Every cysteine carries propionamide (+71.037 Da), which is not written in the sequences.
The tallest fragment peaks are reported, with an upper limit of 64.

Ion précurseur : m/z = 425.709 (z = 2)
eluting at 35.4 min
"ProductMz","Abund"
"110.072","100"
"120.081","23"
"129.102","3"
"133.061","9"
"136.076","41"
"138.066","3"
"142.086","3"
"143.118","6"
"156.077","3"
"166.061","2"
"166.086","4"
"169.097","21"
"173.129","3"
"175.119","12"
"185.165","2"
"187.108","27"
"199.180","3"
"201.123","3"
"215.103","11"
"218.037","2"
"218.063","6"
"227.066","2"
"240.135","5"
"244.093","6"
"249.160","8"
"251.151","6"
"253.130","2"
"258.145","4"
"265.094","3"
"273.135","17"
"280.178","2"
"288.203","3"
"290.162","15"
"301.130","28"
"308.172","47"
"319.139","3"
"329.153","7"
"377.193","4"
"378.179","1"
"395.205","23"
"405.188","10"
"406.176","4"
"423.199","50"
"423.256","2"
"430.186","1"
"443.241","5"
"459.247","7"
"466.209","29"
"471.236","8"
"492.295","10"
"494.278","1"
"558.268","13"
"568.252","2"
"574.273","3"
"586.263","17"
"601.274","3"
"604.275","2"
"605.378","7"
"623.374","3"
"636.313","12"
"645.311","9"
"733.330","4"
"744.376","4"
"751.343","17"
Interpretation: VDGLHYF - fairly high, 95%
Mods: none; Chemical formula: C41H55N9O11; Calculated monoisotopic mass: 849.4021 Da; Explained intensity: 54%; Order not shown by the fragments: G3-L4
Fragment matches:
ion	m/z
imm. H	110.072
internal-DGLH	423.199
internal-GLH	308.172
imm. Y	136.076
y3	466.209
a2	187.108
imm. F	120.081
y6	751.343
y5	636.313
b2	215.103
internal-GLHY	471.236
y2	329.153
y6-H2O	733.330
y1	166.086

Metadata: Protease for the digest: trypsin. Acquired on Q Exactive.